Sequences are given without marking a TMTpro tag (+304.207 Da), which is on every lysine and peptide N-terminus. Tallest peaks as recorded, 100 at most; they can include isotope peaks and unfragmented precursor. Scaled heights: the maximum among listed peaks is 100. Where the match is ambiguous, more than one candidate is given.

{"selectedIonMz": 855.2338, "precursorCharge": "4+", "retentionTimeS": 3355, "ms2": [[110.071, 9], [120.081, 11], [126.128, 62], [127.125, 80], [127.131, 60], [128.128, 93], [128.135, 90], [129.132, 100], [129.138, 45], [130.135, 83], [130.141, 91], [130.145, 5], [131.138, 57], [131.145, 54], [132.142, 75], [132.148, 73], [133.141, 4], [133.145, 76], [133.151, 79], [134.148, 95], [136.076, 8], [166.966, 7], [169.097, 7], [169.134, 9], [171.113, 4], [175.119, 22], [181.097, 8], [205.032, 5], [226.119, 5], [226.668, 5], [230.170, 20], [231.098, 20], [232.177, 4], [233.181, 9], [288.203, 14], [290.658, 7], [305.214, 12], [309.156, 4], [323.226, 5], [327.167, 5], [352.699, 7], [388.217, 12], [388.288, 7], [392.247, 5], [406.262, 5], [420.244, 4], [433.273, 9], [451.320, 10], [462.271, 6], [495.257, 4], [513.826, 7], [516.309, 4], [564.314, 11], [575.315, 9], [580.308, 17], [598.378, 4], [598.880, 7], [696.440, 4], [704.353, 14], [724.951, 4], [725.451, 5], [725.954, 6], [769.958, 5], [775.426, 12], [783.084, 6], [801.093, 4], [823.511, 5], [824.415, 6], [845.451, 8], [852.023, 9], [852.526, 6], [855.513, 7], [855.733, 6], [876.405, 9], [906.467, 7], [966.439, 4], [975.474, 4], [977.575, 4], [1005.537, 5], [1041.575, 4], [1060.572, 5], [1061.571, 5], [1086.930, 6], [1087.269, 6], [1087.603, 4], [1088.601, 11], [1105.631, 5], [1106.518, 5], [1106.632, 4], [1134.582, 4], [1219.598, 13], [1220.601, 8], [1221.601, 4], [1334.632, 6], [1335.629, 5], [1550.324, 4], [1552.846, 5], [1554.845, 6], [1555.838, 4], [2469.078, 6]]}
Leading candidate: STTKVGNIEIKDLMVGDEASELR (99%)
Chemical formula: C129[13C]21H256N32[15N]6O48S; Calculated monoisotopic mass: 3416.9007 Da; Share of listed intensity explained: 75%; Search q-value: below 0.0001; Protein match: Actin-related protein 2 (ACTR2, P61160); Residues: 43-65; Organism: Homo sapiens; Neutral mass: 3416.906 Da
Fragment matches: 175.119 [y(1)]; 288.203 [y(2)]; 575.315 [y(5)]; 704.353 [y(6)]; 876.405 [y(8)]; 975.474 [y(9)]; 1106.518 [y(10)]; 1219.598 [y(11)]; 1334.632 [y(12)]; 392.247 [b(1)]; 513.826 [b(4)^2]; 769.958 [b(9)^2]; 305.214 [whole tag]; 126.128 [tag reporter]; 127.125 [tag reporter]; 127.131 [tag reporter]; 128.128 [tag reporter]; 128.135 [tag reporter]; 129.132 [tag reporter]; 129.138 [tag reporter]; 130.135 [tag reporter]; 130.141 [tag reporter]; 130.145 [tag reporter]; 131.138 [tag reporter]; 131.145 [tag reporter]; 132.142 [tag reporter]; 132.148 [tag reporter]; 133.141 [tag reporter]; 133.145 [tag reporter]; 133.151 [tag reporter]; 134.148 [tag reporter]; 1220.601 [y(11) isotope]; 1221.601 [y(11) 2nd isotope]; 1335.629 [y(12) isotope]

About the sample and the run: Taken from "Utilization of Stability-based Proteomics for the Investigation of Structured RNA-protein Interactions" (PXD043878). The sample material stems from Homo sapiens. The sample: strain: LNCaP; material: nuclear lysate. Digestion of the proteins employed trypsin. Spectra were acquired by HCD fragmentation; the instrument was Orbitrap Exploris 480.